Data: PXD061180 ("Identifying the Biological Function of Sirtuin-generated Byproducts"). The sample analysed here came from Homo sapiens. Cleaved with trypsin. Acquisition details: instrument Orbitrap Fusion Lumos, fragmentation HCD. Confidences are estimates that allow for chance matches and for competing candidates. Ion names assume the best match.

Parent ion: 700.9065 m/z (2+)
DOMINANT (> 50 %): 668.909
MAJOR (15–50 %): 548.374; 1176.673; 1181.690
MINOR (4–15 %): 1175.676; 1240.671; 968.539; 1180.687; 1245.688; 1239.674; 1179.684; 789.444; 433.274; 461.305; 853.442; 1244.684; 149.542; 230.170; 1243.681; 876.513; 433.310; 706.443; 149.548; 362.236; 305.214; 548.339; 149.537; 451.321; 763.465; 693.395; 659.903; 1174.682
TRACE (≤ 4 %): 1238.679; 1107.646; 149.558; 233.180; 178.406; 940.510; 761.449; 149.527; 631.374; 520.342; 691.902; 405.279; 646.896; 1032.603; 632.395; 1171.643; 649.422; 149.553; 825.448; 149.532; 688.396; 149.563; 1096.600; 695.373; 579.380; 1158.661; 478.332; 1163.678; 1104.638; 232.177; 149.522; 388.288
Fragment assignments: 451.321 is y1, 548.374 is y2, 649.422 is y3, 706.443 is y4, 940.510 is y6, 362.236 is b1, 461.305 is b2, 548.339 is b3, 695.373 is b4, 853.442 is b6, 632.395 is y3-NH3, 876.513 is y6-CH4SO, 631.374 is b4-CH4SO, 688.396 is b5-CH4SO, 789.444 is b6-CH4SO, 433.310 is a2, 520.342 is a3, 825.448 is a6, 668.909 is precursor-CH4SO++, 691.902 is precursor-H2O++, 305.214 is intact tag
Candidates, best first: {"(tmtpro)-GVSM(ox)GTPK(tmtpro)": "very strong"}
Monoisotopic mass: 1399.7990 Da
Mass error: -0.4 ppm
Matched intensity: 48%
Cleavages seen: 7 of 7
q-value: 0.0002
Species: Homo sapiens
Order taken from the database: none